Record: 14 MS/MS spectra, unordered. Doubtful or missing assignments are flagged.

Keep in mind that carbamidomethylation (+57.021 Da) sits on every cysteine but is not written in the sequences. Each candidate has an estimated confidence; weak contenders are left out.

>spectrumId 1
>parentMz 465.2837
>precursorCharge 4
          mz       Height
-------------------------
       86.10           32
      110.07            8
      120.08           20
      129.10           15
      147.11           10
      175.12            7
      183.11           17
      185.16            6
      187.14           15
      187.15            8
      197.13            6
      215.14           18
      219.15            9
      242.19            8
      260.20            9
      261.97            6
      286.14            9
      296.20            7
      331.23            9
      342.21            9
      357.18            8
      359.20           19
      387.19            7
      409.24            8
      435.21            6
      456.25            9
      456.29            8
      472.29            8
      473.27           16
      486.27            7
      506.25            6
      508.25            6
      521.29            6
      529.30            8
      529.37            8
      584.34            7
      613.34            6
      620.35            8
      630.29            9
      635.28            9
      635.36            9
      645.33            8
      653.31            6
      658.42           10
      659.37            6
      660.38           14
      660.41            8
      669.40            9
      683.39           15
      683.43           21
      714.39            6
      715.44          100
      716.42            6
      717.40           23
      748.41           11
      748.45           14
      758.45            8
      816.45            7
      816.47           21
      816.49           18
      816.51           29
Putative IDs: unassigned

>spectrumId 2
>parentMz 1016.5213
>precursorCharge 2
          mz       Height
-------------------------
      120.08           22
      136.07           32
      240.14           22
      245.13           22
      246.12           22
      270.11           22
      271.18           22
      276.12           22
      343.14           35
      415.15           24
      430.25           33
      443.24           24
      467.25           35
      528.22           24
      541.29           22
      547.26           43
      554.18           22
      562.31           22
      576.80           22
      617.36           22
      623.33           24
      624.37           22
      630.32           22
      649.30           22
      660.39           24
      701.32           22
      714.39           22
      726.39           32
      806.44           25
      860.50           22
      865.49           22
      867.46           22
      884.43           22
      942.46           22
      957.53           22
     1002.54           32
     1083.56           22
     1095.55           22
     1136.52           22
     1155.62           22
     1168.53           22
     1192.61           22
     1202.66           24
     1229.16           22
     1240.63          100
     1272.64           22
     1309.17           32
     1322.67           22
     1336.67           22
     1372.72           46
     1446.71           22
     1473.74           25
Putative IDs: not identified

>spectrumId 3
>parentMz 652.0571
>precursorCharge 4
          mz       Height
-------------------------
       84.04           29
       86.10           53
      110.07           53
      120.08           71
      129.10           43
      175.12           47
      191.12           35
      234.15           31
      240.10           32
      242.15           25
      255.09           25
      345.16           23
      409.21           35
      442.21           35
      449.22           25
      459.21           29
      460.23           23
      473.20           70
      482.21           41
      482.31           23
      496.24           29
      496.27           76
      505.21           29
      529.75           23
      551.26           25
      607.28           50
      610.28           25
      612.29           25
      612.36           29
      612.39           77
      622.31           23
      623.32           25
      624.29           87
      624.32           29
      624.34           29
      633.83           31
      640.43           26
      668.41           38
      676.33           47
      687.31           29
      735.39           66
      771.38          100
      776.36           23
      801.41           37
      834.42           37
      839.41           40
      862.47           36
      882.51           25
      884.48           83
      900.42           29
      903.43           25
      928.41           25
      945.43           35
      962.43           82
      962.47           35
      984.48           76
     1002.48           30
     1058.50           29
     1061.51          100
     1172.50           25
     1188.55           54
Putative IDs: no confident match

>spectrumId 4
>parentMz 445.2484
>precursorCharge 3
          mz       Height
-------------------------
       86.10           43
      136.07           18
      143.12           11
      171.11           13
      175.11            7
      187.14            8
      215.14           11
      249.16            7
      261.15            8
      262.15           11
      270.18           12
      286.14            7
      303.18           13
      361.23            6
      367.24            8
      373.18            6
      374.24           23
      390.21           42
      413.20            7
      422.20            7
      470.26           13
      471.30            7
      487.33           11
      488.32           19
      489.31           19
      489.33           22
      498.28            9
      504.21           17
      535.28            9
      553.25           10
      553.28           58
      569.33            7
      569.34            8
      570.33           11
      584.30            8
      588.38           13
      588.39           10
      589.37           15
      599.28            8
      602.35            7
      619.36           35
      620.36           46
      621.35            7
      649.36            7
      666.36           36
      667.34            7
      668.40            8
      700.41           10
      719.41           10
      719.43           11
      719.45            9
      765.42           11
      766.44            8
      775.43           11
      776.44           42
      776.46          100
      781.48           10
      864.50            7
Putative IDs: no reliable match

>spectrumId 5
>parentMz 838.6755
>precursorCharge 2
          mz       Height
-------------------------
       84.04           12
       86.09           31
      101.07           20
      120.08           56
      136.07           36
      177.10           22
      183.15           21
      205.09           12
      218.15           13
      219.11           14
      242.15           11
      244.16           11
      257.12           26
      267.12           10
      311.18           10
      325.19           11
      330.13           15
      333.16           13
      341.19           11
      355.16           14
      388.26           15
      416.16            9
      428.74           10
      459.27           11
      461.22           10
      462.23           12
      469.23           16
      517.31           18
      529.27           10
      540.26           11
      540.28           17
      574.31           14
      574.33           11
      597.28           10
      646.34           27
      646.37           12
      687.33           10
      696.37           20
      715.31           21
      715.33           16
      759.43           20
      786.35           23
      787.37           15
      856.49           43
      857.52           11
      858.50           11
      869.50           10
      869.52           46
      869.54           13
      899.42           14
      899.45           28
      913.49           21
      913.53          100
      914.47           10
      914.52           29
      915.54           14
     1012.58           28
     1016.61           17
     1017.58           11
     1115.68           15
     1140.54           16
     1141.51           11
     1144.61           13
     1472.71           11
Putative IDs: no confident match

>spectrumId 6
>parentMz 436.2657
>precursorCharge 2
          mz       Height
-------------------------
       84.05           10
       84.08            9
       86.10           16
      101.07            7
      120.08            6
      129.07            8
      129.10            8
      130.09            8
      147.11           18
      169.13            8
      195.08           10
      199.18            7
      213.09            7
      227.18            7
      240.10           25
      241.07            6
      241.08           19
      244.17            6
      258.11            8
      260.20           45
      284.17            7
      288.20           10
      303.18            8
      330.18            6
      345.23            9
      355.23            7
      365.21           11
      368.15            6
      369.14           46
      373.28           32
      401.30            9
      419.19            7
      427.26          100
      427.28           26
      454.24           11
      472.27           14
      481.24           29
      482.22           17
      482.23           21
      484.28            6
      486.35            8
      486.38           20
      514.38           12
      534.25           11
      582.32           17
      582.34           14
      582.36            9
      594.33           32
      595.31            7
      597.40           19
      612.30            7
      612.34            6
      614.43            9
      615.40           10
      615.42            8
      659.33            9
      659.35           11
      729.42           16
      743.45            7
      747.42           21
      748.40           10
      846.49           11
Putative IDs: {"QEQLLLK": 0.40, "something else": 0.60}
Assigned peaks: 147.11 y_1, 260.20 y_2, 373.28 y_3, 486.38 y_4, 614.43 y_5, 258.11 b_2, 612.34 b_5, 129.10 y_1-18, 597.40 y_5-17, 240.10 b_2-18, 241.08 b_2-17, 369.14 b_3-17, 481.24 b_4-18, 482.23 b_4-17, 594.33 b_5-18, 595.31 b_5-17, 101.07 a_1, 427.26 precursor-18(2+), 199.18 int. LL-28, 227.18 int. LL, 484.28 int. EQLL, 84.05 E-18 immonium, 84.08 K-17 immonium, 86.10 L/I immonium

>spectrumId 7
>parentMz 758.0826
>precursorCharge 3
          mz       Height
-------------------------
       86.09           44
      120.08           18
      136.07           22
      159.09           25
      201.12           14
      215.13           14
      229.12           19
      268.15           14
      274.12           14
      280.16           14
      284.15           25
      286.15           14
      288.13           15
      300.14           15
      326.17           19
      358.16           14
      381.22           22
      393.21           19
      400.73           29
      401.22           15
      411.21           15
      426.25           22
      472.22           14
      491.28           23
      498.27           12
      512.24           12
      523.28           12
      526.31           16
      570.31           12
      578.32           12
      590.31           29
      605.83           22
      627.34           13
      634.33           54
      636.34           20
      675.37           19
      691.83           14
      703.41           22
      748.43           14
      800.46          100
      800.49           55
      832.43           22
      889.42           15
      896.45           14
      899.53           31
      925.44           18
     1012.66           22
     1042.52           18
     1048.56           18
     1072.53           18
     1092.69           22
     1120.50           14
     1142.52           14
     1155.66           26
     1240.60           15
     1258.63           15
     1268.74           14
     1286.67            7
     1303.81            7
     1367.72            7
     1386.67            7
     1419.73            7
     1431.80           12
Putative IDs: {"EKQQLASLVGTMLAYSLTYR": 0.25, "something else": 0.75}
Assigned peaks: 627.34 b_5, 393.21 b_7(2+), 578.32 b_11(2+), 1286.67 b_12, 268.15 y_4-17(2+), 86.09 L/I immonium

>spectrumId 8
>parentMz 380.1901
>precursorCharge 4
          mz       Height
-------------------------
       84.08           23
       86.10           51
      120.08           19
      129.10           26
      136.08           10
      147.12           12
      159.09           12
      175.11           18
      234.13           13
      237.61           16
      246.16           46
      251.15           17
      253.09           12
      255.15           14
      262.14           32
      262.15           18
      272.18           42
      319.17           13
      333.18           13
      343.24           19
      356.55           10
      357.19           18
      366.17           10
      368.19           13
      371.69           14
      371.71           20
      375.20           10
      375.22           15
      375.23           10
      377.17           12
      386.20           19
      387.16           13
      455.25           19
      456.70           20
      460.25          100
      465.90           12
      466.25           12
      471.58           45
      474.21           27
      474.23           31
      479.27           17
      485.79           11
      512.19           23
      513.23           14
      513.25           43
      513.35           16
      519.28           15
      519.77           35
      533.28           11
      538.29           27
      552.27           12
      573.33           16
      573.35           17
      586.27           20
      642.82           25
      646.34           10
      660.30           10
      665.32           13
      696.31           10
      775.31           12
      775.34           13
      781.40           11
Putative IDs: unknown

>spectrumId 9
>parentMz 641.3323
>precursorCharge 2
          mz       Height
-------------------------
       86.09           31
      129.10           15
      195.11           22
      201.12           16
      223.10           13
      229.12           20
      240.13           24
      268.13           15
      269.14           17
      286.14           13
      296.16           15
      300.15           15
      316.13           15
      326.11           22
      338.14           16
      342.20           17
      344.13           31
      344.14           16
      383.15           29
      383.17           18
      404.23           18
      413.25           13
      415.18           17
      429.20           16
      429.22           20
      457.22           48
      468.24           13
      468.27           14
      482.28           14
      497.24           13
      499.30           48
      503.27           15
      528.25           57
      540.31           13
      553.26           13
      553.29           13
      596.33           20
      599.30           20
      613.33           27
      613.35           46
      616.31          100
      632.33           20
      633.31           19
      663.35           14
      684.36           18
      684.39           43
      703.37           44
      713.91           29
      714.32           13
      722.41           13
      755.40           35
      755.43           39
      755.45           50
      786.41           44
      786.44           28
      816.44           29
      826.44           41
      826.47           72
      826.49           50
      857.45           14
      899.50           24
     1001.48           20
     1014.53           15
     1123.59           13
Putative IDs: no reliable match

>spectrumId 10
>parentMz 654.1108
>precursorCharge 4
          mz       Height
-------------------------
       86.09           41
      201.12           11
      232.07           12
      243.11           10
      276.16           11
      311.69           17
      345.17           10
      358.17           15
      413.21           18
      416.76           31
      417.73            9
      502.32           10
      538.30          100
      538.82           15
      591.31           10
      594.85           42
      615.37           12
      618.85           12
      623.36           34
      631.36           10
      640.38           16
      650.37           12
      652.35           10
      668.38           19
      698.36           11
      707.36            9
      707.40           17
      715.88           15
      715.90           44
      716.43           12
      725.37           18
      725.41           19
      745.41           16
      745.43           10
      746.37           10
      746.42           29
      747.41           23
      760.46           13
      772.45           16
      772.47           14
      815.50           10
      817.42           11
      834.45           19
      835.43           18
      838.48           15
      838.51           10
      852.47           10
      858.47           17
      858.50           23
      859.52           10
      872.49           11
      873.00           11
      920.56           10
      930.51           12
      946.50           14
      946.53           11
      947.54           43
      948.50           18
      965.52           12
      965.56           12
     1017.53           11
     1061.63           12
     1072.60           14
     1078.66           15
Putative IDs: unidentified

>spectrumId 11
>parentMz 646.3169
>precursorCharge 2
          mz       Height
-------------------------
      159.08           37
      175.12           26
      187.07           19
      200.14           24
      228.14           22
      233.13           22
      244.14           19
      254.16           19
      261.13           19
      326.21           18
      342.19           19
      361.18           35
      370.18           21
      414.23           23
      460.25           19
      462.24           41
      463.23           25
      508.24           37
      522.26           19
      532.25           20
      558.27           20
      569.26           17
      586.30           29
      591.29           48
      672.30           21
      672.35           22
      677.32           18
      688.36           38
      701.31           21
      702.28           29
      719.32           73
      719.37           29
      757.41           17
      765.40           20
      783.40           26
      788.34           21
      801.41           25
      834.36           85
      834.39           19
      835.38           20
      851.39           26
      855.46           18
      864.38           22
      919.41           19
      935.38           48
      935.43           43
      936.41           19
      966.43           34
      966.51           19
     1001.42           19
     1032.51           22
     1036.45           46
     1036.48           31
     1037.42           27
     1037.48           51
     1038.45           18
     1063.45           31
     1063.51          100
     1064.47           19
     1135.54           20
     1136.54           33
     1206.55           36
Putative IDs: {"NLSIYDGPEQR": 0.60, "something else": 0.40}
Assigned peaks: 175.12 y_1, 586.30 y_5, 701.31 y_6, 864.38 y_7, 228.14 b_2, 569.26 y_5-17

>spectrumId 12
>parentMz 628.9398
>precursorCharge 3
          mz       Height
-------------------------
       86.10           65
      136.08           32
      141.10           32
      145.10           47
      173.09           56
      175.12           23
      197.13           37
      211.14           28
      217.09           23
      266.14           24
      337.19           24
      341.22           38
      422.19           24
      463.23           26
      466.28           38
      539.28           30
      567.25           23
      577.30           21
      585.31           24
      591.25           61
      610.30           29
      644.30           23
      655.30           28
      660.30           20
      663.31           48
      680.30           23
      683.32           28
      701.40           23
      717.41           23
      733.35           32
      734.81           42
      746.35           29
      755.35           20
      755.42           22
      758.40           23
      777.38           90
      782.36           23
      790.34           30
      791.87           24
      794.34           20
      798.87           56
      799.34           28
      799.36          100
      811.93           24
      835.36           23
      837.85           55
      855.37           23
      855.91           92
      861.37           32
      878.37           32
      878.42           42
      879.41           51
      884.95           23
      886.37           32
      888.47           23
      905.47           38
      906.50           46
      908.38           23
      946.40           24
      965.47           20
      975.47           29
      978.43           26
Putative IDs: {"IPSDTFYDHEDTTTDK": 0.65, "something else": 0.35}
Assigned peaks: 680.30 y_6, 946.40 y_8, 794.34 y_13(2+), 837.85 y_14(2+), 886.37 y_15(2+), 591.25 y_15(3+), 211.14 b_2, 173.09 y_3-18(2+), 86.10 L/I immonium, 136.08 Y immonium

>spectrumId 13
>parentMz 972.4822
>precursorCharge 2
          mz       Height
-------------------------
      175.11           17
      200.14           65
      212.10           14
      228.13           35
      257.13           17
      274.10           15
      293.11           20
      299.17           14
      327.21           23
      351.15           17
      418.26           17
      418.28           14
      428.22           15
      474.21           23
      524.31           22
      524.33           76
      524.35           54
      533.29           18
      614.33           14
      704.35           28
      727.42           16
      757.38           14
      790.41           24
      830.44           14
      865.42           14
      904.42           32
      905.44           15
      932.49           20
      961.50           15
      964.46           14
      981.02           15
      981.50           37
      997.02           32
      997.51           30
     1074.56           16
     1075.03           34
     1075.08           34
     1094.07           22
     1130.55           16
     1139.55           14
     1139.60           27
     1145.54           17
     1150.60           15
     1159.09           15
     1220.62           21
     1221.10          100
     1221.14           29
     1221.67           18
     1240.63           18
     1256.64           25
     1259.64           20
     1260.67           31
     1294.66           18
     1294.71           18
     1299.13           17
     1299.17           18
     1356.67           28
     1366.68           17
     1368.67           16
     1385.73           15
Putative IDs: not identified

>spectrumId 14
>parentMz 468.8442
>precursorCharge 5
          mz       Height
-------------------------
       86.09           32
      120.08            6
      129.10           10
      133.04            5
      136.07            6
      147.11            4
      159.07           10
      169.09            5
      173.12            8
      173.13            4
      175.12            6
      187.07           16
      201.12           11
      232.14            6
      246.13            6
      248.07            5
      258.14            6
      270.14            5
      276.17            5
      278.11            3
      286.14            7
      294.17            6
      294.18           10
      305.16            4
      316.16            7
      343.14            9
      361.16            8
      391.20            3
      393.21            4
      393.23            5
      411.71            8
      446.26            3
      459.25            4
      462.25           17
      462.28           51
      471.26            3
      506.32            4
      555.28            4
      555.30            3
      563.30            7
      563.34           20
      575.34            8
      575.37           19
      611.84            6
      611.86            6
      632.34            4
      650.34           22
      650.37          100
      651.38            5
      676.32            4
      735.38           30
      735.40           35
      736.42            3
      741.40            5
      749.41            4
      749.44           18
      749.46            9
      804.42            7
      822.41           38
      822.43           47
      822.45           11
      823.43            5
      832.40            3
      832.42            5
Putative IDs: unidentified

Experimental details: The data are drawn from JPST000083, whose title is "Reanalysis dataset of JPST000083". Sample origin: Homo sapiens. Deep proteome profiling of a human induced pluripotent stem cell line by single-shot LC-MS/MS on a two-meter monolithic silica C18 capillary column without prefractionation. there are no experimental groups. iPSC protein digest analysed without prefractionation on a two-meter monolithic silica C18 capillary column coupled to a TripleTOF 5600; data searched with ProteinPilot, X!Tandem and Comet against UniProt/Swiss-Prot human. Digestion was done with trypsin. Instrument for these spectra: TripleTOF 5600.